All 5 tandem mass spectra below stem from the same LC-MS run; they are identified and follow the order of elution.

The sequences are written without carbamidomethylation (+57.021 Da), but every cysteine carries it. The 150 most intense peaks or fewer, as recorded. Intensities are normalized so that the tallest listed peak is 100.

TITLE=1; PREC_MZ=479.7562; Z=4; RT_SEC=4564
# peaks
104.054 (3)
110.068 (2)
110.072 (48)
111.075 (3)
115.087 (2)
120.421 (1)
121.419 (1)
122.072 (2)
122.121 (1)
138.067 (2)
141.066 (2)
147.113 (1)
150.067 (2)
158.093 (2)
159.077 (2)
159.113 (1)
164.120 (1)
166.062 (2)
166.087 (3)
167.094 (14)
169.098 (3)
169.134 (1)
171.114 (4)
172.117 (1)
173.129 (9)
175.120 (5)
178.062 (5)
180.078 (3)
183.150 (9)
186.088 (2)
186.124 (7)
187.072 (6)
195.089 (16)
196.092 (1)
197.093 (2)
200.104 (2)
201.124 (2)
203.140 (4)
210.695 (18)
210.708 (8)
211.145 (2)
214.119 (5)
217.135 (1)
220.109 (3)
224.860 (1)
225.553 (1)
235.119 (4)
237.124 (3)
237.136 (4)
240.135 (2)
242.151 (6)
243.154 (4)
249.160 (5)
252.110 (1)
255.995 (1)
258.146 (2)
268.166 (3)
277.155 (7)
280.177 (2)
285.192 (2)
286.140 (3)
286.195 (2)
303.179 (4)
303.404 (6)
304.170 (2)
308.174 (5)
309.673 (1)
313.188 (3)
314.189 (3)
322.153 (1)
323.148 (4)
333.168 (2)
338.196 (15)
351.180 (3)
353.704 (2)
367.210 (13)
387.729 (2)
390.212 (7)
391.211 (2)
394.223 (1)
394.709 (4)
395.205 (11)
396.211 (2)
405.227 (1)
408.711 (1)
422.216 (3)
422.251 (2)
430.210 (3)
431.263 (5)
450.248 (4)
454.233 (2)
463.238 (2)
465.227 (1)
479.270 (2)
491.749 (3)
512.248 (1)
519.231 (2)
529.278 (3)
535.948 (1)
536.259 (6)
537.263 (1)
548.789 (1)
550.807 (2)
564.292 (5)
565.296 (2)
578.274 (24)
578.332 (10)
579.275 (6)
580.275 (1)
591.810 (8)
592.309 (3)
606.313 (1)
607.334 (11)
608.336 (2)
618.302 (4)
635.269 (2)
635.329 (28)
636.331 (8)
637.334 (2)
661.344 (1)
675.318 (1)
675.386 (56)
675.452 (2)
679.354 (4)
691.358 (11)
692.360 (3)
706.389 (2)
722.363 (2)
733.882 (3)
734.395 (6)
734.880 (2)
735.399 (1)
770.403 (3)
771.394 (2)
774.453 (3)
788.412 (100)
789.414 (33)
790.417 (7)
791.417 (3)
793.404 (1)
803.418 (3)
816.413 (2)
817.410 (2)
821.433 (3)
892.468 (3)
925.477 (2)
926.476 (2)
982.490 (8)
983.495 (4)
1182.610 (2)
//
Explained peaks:
104.054  Imm-M
110.072  Imm-H
111.075  Imm-H 13C
158.093  y1-NH3
167.094  int(HG-CO)
171.114  int(AV)
172.117  int(AV) 13C
173.129  int(SI-CO)
175.120  y1
183.150  int(PI-CO)
186.088  int(GGA)
186.124  a2
195.089  int(HG)
196.092  int(HG) 13C
197.093  b2-NH3
201.124  int(SI)
211.145  int(PI)
214.119  b2
235.119  int(HP)
237.136  int(VH)
240.135  int(AVS-H2O)
252.110  int(HGG)
258.146  int(AVS)
268.166  int(PIG)
285.192  a3
303.179  y3
308.174  int(IGH)
313.188  b3
323.148  int(HGGA)
351.180  int(NVH)
390.212  y4
394.709  y8 2+
395.205  int(SIGH)
396.211  int(SIGH) 13C
405.227  int(IGHP)
422.251  a4
450.248  b4
454.233  y9-H2O 2+
463.238  y9 2+
491.749  y10 2+
564.292  b6
565.296  b6 13C
578.274  y6
579.275  y6 13C
580.275  y6 13C2
591.810  y12 2+
592.309  y12 2+ 13C
606.313  y19 3+
607.334  a7
608.336  a7 13C
618.302  b7-NH3
635.329  b7
636.331  b7 13C
637.334  b7 13C2
691.358  y7
692.360  y7 13C
733.882  y16 2+
734.395  b8
735.399  b8 13C
770.403  y8-H2O
788.412  y8
789.414  y8 13C
790.417  y8 13C2
791.417  y8 13C3
793.404  y17-H2O 2+
803.418  b9-H2O
821.433  b9
925.477  y9
926.476  y9 13C
982.490  y10
983.495  y10 13C
1182.610  y12
Proposed peptide: VNVHGGAVSIGHPIGMSGAR
Est. probability: 0.99
Other possibilities: none close
Precursor error: +5.8 ppm
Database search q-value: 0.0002
Source protein: Acetyl-CoA acetyltransferase 1, isoform A (Acat1, Q9W3N9)
Taxon: Drosophila melanogaster
Observed mass: 1914.996 Da

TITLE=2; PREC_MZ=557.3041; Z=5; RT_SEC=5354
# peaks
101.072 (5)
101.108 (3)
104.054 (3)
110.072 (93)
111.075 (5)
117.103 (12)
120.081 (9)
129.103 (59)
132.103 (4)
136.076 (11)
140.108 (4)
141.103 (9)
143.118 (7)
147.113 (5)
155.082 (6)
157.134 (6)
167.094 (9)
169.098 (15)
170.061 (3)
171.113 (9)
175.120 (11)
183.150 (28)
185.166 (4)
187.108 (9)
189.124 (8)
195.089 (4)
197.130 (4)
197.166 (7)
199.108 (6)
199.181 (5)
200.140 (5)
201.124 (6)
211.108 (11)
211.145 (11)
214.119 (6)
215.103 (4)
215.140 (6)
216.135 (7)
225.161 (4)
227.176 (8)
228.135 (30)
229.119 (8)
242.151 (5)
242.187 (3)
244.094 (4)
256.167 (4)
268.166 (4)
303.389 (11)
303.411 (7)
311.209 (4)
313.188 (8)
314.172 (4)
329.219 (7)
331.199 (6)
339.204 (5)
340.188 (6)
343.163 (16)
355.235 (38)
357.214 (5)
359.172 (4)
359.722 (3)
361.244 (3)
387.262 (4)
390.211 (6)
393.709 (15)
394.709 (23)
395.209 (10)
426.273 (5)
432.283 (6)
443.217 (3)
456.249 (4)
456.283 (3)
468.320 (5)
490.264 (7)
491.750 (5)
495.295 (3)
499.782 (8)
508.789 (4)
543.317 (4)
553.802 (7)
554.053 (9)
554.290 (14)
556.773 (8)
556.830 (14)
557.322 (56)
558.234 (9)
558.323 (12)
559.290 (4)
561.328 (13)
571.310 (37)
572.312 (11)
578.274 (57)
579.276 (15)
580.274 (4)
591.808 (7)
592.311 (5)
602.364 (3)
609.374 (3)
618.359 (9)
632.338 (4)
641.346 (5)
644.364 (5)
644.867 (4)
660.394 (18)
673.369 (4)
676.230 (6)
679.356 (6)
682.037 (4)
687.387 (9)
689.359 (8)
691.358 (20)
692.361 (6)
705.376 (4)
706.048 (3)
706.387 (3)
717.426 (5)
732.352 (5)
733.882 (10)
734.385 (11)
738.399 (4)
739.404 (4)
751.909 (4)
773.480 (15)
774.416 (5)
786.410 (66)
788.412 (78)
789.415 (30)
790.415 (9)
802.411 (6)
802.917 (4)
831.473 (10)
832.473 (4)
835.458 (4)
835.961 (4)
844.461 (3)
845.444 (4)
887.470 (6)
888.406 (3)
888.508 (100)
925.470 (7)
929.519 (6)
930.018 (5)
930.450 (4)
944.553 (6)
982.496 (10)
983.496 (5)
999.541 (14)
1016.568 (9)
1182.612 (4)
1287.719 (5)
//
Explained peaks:
101.108  a1
104.054  Imm-M
110.072  Imm-H
111.075  Imm-H 13C
175.120  y1
225.161  b2-NH3
228.135  int(GAV)
242.187  b2
268.166  int(PIG)
313.188  int(VNV)
329.219  a3
339.204  b3-H2O
340.188  b3-NH3
357.214  b3
390.211  y4
394.709  y8 2+
395.209  y8 2+ 13C
443.217  int(LDVD)
456.283  b4
491.750  y10 2+
543.317  a5
554.290  b5-NH3
571.310  b5
572.312  b5 13C
578.274  y6
579.276  y6 13C
580.274  y6 13C2
591.808  y12 2+
592.311  y12 2+ 13C
609.374  int(PAKVNV)
632.338  y13-H2O 2+
641.346  y13 2+
682.037  y21 3+
687.387  b13 2+
691.358  y7
692.361  y7 13C
705.376  y15 2+
733.882  y16 2+
734.385  y16 2+ 13C
739.404  b7
788.412  y8
789.415  y8 13C
790.415  y8 13C2
802.411  y17 2+
802.917  y17 2+ 13C
835.458  b17-H2O 2+
835.961  b17-H2O 2+ 13C
844.461  b17 2+
925.470  y9
929.519  b19 2+
930.018  b19 2+ 13C
982.496  y10
983.496  y10 13C
1182.612  y12
Proposed peptide: KLDVDPAKVNVHGGAVSIGHPIGMSGAR
Est. probability: 0.99
Other possibilities: none close
Precursor error: +4.8 ppm
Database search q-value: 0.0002
Source protein: Acetyl-CoA acetyltransferase 1, isoform A (Acat1, Q9W3N9)
Taxon: Drosophila melanogaster
Observed mass: 2781.484 Da

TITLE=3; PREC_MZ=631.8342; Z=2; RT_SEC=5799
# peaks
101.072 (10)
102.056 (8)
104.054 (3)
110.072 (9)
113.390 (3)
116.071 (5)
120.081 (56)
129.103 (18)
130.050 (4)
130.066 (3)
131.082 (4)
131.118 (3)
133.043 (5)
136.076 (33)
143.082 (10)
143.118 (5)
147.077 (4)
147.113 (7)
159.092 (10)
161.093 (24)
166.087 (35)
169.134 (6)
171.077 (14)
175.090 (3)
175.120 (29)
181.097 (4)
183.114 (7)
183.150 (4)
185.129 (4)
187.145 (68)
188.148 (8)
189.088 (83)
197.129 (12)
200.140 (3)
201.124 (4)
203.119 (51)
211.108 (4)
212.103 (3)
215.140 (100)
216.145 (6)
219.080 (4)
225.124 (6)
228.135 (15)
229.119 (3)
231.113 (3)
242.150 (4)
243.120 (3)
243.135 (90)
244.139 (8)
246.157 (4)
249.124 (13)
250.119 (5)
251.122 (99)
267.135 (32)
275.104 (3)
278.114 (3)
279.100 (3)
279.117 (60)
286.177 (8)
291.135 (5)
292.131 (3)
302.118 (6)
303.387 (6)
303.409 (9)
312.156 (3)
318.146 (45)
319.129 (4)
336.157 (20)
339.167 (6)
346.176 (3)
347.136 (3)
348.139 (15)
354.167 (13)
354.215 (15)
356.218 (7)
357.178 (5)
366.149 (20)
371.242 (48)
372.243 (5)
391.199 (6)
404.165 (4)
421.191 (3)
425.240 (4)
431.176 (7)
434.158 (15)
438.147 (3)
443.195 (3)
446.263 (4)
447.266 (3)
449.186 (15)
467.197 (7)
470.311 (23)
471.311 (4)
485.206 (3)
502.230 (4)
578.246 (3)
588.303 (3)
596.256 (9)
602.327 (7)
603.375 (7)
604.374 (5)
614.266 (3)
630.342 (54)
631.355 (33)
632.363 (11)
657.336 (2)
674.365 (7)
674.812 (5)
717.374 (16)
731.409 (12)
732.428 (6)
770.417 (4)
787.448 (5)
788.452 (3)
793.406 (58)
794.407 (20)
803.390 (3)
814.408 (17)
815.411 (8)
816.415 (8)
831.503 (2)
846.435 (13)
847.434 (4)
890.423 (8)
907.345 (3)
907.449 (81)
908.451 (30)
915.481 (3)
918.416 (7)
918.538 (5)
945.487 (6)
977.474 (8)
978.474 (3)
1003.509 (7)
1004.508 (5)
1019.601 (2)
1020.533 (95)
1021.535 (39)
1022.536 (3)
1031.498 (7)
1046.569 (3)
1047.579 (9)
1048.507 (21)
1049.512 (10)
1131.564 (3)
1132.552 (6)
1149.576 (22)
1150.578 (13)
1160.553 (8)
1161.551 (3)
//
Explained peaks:
102.056  Imm-E
133.043  Imm-C(cam)
136.076  Imm-Y
175.120  y1
215.140  a2
216.145  a2 13C
225.124  b2-H2O
243.135  b2
244.139  b2 13C
339.167  int(ELN-H2O)
354.215  y3-NH3
356.218  b3
357.178  int(ELN)
371.242  y3
372.243  y3 13C
391.199  int(LNY)
438.147  int(NYC)
470.311  y4
471.311  y4 13C
793.406  y6
794.407  y6 13C
890.423  y7-NH3
907.449  y7
908.451  y7 13C
1003.509  y8-NH3
1004.508  y8-NH3 13C
1020.533  y8
1021.535  y8 13C
1022.536  y8 13C2
1131.564  y9-H2O
1132.552  y9-NH3
1149.576  y9
1150.578  y9 13C
Proposed peptide: IELNYCVPVR
Est. probability: 0.98
Other possibilities: none close
Precursor error: +3.9 ppm
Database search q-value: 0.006
Source protein: SAM50-like protein CG7639 (CG7639, Q9V784)
Taxon: Drosophila melanogaster
Observed mass: 1261.654 Da

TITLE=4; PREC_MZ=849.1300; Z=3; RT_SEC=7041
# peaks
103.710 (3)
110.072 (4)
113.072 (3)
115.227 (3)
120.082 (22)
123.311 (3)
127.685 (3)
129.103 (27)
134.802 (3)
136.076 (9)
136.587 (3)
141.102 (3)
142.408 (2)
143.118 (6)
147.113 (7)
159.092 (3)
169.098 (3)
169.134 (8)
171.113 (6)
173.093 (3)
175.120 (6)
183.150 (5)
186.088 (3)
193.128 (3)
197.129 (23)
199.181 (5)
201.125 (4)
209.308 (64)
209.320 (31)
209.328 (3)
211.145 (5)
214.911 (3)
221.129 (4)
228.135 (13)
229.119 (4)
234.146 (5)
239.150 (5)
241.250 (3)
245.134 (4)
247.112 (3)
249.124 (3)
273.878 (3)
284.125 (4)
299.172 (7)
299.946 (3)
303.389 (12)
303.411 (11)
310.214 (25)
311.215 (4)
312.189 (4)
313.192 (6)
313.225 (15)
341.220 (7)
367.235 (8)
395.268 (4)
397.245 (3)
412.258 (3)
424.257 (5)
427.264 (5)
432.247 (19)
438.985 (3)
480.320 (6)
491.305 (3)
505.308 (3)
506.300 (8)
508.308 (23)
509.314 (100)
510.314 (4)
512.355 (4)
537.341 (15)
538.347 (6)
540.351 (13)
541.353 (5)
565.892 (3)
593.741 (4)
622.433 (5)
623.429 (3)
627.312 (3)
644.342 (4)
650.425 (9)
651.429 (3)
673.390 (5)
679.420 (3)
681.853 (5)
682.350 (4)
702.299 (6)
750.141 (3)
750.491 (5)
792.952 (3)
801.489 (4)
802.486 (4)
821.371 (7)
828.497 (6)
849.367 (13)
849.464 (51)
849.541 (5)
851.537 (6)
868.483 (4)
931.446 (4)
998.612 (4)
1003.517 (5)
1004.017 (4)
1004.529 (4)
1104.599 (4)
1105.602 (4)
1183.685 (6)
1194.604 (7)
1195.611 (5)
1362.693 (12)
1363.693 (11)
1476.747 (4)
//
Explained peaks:
120.082  Imm-F
129.103  y1-H2O
136.076  Imm-Y
147.113  y1
159.092  y3-H2O 2+
234.146  y2
239.150  b2-H2O
284.125  int(PAD)
299.172  int(QGL)
367.235  b7-NH3 2+
412.258  int(QGLL)
427.264  b4
432.247  y4
512.355  a5
540.351  b5
541.353  b5 13C
644.342  int(PLTFAN)
673.390  y6
681.853  y12 2+
682.350  y12 2+ 13C
750.491  b7
801.489  y7
802.486  y7 13C
851.537  b8
998.612  b9
1003.517  y18 2+
1004.017  y18 2+ 13C
1183.685  b11
1194.604  y10
1195.611  y10 13C
1362.693  y12
1363.693  y12 13C
1476.747  y13
Proposed peptide: KQGLLPLTFANPADYDKIQPTSK
Est. probability: 0.99
Other possibilities: none close
Precursor error: +3.7 ppm
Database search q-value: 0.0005
Source protein: Aconitate hydratase, mitochondrial (mAcon1, Q9VIE8)
Taxon: Drosophila melanogaster
Observed mass: 2544.368 Da

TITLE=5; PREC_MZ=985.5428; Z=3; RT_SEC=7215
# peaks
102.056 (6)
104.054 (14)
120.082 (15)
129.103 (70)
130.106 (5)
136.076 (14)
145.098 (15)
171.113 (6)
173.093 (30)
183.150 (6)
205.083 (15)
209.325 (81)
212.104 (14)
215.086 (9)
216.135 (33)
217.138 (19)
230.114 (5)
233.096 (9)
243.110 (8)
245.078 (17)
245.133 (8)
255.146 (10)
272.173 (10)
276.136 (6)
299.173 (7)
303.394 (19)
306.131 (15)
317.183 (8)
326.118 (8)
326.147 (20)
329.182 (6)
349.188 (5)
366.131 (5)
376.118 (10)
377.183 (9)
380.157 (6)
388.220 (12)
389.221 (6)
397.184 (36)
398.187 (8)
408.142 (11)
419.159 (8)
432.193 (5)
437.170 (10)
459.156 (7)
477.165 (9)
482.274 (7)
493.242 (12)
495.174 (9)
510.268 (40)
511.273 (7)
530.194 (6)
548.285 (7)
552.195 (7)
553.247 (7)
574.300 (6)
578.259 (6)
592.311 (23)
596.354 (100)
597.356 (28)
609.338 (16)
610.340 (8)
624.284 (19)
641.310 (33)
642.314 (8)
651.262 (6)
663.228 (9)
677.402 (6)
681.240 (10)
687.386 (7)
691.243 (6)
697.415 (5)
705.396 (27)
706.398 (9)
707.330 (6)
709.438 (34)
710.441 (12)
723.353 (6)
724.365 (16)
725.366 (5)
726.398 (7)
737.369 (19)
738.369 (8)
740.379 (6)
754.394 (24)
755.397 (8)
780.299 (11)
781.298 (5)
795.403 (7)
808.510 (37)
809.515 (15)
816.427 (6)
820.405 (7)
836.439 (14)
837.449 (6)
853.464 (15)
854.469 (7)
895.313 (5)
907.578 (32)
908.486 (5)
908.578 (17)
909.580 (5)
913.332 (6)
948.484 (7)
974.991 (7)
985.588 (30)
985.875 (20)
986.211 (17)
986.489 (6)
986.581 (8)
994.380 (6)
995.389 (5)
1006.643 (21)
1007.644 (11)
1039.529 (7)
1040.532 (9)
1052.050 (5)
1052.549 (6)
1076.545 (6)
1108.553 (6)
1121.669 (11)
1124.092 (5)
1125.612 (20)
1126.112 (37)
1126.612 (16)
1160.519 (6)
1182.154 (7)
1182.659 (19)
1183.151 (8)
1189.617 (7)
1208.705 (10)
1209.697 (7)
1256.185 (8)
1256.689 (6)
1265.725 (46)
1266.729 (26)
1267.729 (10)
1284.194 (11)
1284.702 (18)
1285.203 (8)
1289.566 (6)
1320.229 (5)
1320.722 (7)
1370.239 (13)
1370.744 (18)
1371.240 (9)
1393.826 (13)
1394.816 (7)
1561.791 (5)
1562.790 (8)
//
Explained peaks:
120.082  Imm-F
212.104  int(TAG-H2O)
216.135  b2
230.114  int(TAG)
255.146  y2-NH3
272.173  y2
276.136  int(AGF)
299.173  b3-H2O
317.183  b3
377.183  int(TAGF)
388.220  b4
389.221  int(AGFI)
482.274  y5-NH3
574.300  b6-H2O
592.311  b6
596.354  y6
597.356  y6 13C
677.402  a7
687.386  b7-H2O
697.415  y14 2+
705.396  b7
706.398  b7 13C
709.438  y7
710.441  y7 13C
808.510  y8
809.515  y8 13C
816.427  b9-NH3
836.439  b17-H2O 2+
907.578  y9
908.578  y9 13C
909.580  y9 13C2
948.484  b10
974.991  b20 2+
1006.643  y10
1007.644  y10 13C
1076.545  b11
1121.669  y11
1125.612  y23 2+
1126.112  y23 2+ 13C
1126.612  y23 2+ 13C2
1182.154  y24 2+
1182.659  y24 2+ 13C
1183.151  y24 2+ 13C2
1189.617  b12
1208.705  y12
1265.725  y13
1266.729  y13 13C
1267.729  y13 13C2
1284.194  y26 2+
1284.702  y26 2+ 13C
1285.203  y26 2+ 13C2
1370.239  y28 2+
1370.744  y28 2+ 13C
1371.240  y28 2+ 13C2
1393.826  y14
1561.791  b16
1562.790  b16 13C
Proposed peptide: SKTAGFIGADQLGDSLKGSDVVVIPAGVPR
Est. probability: 0.99
Other possibilities: none close
Precursor error: +6.5 ppm
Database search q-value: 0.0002
Source protein: Malate dehydrogenase, mitochondrial (Mdh2, Q9VEB1)
Taxon: Drosophila melanogaster
Observed mass: 2953.607 Da

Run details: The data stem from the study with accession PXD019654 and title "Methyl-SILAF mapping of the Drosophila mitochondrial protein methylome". Source species: Drosophila melanogaster. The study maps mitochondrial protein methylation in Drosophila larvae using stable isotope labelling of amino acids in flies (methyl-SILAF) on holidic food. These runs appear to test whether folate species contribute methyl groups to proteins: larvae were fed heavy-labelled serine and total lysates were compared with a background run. Digestion protease: trypsin. The peptide ions were fragmented by HCD.